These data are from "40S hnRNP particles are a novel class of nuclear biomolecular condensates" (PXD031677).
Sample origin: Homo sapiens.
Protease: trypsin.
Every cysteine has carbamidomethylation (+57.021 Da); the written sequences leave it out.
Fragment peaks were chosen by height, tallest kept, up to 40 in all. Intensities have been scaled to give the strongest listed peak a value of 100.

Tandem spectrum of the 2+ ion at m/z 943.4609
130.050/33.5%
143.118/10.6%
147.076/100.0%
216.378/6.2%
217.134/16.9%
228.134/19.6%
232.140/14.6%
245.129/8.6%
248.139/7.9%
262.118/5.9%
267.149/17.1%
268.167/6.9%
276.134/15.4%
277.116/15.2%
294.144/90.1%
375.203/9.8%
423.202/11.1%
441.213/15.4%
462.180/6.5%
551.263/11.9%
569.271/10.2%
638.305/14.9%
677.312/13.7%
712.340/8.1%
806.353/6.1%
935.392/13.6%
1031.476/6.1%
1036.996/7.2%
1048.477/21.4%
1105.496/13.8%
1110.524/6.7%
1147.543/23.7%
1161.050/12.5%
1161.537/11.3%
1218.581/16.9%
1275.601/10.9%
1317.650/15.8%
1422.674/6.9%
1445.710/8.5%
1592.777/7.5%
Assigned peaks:
ion	m/z
y1	147.076
y2	294.144
y1-NH3	130.050
internal-VQ	228.134
internal-PF-CO	217.134
b11	1218.581
b12	1317.650
y3	441.213
y2-H2O	276.134
y2-NH3	277.116
b10	1105.496
internal-PFGCSK	677.312
y4-H2O	551.263
y3-H2O	423.202
a2	143.118
y4	569.271
internal-VQF	375.203
internal-PF	245.129
b13	1445.710
b14	1592.777
b3	268.167
internal-PFGC	462.180
Possible sequences: {"GLPFGCSKEEIVQFFQ": "fairly high"}
Monoisotopic mass: 1884.9080 Da; Intensity explained: 69%; Backbone bonds with an ion: 7 of 15; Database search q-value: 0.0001; Protein match: Heterogeneous nuclear ribonucleoprotein H3 (HNRNPH3, P31942); Location: 22-37; Observed mass: 1884.907 Da; Termini: one end was not made by the enzyme; Order not fixed by the main ion series: G1-P3, F4-E10